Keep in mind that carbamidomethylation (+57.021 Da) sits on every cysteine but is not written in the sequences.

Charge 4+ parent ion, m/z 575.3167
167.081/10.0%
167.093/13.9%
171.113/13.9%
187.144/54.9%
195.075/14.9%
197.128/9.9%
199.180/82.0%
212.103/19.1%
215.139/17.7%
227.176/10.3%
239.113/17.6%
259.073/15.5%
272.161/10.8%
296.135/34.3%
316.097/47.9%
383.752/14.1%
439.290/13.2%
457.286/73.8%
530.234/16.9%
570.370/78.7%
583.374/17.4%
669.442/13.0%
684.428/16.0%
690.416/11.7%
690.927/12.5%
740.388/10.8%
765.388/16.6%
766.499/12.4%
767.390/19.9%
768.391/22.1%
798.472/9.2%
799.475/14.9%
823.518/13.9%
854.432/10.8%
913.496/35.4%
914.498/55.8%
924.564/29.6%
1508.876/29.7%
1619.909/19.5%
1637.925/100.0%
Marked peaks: 457.286 y4 | 570.370 y5 | 669.442 y6 | 766.499 y7 | 383.752 y7++ | 823.518 y8 | 924.564 y9 | 583.374 y11++ | 690.416 y13++ | 1508.876 y14 | 1637.925 y15 | 1619.909 y15-H2O | 259.073 b2-H2O | 316.097 b3-H2O | 530.234 b5-H2O | 171.113 int(GL) | 187.144 int(LT-CO) | 197.128 int(PV) | 215.139 int(LT) | 272.161 int(GLT)
Peptide candidates: {"EM(+15.99)GLTIEEVDKLTGPVIGRPK": "99%"}
Mods: oxidation on M2
Chemical formula: C100H172N26O33S
Calculated monoisotopic mass: 2297.2301 Da
Precursor mass error: +3.3 ppm
Observed mass: 2297.238 Da
Order taken from the database: E1-I6, V9-D10, K11-L12, G18-K21

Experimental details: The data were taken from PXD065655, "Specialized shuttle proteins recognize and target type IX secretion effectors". The sample derives from Flavobacterium johnsoniae. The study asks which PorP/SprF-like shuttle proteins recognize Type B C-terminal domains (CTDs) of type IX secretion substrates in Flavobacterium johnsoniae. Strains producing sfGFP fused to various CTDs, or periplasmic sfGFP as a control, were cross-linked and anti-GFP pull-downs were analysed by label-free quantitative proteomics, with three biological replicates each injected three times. The sample: strain: CJ1827 (streptomycin-resistant derivative of ATCC 17061); material: cell lysate; medium: Casitone Yeast Extract (CYE); extract: anti-GFP co-immunoprecipitation after DSSO cross-linking. Digestion: trypsin. Spectra were acquired on Q Exactive Plus. Fragment m/z values are singly charged equivalents where a charge could be assigned, and as recorded otherwise.